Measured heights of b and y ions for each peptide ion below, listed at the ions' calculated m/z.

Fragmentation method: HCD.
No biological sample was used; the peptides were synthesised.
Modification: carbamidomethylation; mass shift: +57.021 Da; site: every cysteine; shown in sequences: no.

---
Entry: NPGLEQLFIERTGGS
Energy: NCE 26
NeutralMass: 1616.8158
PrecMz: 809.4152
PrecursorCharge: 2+
mz: [752.394, 866.437, 719.368, 606.284, 1236.622, 979.521, 1107.579, 212.103, 269.124, 477.242, 382.208, 511.251, 639.310, 699.872, 756.894, 899.462, 728.383, 1349.706, 1406.727, 321.140, 649.349, 1012.546, 703.867, 1141.589, 1297.690]
y: [100, 39, 24, 23, 23, 18, 18, 15, 14, 14, 11, 11, 8, 8, 7, 7, 6, 6, 6, 4, 4, 4, 3, 3, 1]
annotation: ["b7", "y8", "y7", "y6", "y11", "y9", "y10", "b2", "b3", "y5", "b4", "b5", "b6", "b12²⁺", "b14²⁺", "b8", "b13²⁺", "y12", "y13", "y4", "b11²⁺", "b9", "y13²⁺", "b10", "b11"]

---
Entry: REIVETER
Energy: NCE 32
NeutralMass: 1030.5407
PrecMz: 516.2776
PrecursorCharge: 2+
mz: [175.119, 857.436, 875.447, 627.346, 746.404, 405.209, 498.303, 728.394, 633.320]
y: [100, 72, 66, 56, 45, 42, 21, 21, 12]
annotation: ["y1", "b7", "y7", "b5", "y6", "y3", "b4", "b6", "y5"]

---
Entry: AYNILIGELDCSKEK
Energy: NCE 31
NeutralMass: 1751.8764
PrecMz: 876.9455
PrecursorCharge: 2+
mz: [1065.488, 349.151, 1178.572, 462.235, 1291.656, 575.319, 235.108, 651.313, 879.424, 766.340, 1008.467, 759.895, 1404.740, 491.282, 404.250, 688.403, 1518.783, 589.790, 646.332, 702.874, 147.113, 276.155, 533.248]
y: [100, 78, 71, 48, 47, 21, 19, 18, 12, 10, 8, 6, 6, 5, 4, 4, 4, 3, 3, 3, 2, 2, 1]
annotation: ["y9", "b3", "y10", "b4", "y11", "b5", "b2", "y5", "y7", "y6", "y8", "y13²⁺", "y12", "y4", "y3", "b6", "y13", "y10²⁺", "y11²⁺", "y12²⁺", "y1", "y2", "y9²⁺"]